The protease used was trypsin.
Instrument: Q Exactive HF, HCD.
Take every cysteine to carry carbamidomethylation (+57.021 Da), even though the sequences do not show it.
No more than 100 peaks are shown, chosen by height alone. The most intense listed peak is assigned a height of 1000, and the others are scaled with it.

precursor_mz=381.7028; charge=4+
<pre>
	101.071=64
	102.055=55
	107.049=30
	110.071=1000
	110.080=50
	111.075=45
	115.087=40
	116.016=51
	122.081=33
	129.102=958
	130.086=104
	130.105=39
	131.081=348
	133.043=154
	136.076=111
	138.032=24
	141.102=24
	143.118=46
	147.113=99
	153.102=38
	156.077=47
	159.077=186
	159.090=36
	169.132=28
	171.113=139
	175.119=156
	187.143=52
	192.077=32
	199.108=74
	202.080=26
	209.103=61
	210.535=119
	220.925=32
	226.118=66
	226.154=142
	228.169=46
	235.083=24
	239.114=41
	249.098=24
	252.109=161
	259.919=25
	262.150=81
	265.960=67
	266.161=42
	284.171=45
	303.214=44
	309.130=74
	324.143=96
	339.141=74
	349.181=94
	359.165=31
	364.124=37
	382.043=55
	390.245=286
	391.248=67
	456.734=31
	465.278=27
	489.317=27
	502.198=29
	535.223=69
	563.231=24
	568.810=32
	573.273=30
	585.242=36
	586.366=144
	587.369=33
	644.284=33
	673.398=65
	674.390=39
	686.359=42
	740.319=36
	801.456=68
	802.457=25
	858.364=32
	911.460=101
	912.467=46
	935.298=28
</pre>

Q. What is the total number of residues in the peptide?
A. Its length is 14 residues.

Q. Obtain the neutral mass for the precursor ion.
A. 1522.782 Da, which is the difference m/z − 1.00728 multiplied by 4.

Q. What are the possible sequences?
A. TPTGQTHQSPVSKR
Certainty: 99%

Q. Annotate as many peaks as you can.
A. 101.07 imm Q | 110.07 imm H | 111.08 imm H isotope | 171.11 a2 | 175.12 y1 | 199.11 b2 | 303.21 y2 | 390.25 y3 | 391.25 y3 isotope | 489.32 y4 | 586.37 y5 | 587.37 y5 isotope | 673.40 y6 | 801.46 y7 | 802.46 y7 isotope

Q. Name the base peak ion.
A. What appears at m/z 110.071 is imm H, namely the immonium ion of histidine.